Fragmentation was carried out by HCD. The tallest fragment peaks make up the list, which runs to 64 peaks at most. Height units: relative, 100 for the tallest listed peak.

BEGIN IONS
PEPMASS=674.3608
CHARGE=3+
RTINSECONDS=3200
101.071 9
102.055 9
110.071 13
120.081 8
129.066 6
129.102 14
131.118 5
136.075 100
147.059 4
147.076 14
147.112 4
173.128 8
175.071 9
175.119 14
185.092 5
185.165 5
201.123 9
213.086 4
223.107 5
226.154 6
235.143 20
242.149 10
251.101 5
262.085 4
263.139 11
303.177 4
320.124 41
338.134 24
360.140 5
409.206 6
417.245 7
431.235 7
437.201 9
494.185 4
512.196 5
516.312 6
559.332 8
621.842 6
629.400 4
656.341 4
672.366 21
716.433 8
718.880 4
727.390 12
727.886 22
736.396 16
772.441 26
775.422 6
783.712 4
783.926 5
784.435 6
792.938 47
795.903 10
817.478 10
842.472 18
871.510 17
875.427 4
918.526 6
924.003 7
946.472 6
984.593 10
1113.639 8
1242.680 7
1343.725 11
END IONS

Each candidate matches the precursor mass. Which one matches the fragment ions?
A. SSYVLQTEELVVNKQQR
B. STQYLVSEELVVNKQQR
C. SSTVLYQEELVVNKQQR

SSYVLQTEELVVNKQQR, labeled A. A count of matched b and y ions gives 19 for A, 10 for B and 12 for C.

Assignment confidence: 0.99
Interpreted peaks: 101.071 immonium Q | 102.055 immonium E | 136.075 immonium Y | 147.076 a2 | 175.071 b2 | 175.119 y1 | 223.107 int(SY-CO) | 235.143 int(YV-CO) | 242.149 int(LQ) | 251.101 int(SY) | 263.139 int(YV) | 303.177 y2 | 320.124 b3-H2O | 338.134 b3 | 360.140 int(TEE) | 409.206 a4 | 431.235 y3 | 437.201 b4 | 559.332 y4 | 621.842 y10++ | 656.341 y5-NH3 | 672.366 y11++ | 727.390 y12-H2O++ | 727.886 y12-NH3++ | 736.396 y12++ | 772.441 y6 | 783.926 y13-H2O++ | 784.435 y13-H2O++ isotope | 792.938 y13++ | 842.472 y14++ | 871.510 y7 | 924.003 y15++ | 984.593 y8 | 1113.639 y9 | 1242.680 y10 | 1343.725 y11